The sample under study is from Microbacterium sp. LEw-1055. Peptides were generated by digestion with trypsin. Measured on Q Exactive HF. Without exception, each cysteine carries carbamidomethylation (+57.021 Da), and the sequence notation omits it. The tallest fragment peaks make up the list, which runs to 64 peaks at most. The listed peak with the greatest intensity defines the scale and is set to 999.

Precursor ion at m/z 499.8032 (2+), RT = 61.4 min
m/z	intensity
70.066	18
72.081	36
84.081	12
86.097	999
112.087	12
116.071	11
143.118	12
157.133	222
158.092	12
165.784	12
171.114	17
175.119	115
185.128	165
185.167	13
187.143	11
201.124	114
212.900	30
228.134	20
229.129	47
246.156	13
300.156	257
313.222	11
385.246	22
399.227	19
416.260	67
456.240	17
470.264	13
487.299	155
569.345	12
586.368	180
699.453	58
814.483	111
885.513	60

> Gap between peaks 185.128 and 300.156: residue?
The gap amounts to 115.028; the matching residue is aspartate (D) at residue mass 115.027.

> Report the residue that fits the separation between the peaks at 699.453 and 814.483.
The observed gap, 115.030, agrees with the residue mass of aspartate (D), 115.027.

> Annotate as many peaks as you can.
* 175.119 = y1
* 246.156 = y2
* 416.260 = y4
* 487.299 = y5
* 586.368 = y6
* 699.453 = y7
* 814.483 = y8
* 885.513 = y9
* 185.128 = b2
* 300.156 = b3
* 158.092 = y1-17
* 229.129 = y2-17
* 569.345 = y6-17
* 157.133 = a2
* 143.118 = internal VA-28
* 171.114 = internal VA
* 228.134 = internal VAG
* 399.227 = internal ADIV
* 72.081 = Imm-V
* 86.097 = Imm-L/I
* 112.087 = Imm-R-17

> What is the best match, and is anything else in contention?
IADIVAGIAR
Estimated confidence: 99%
Lower-ranked matches: none close

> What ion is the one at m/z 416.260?
You are looking at y4 at m/z 416.260, which corresponds to the last 4 residues (GIAR), charge 1+.

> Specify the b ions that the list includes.
b2 and b3.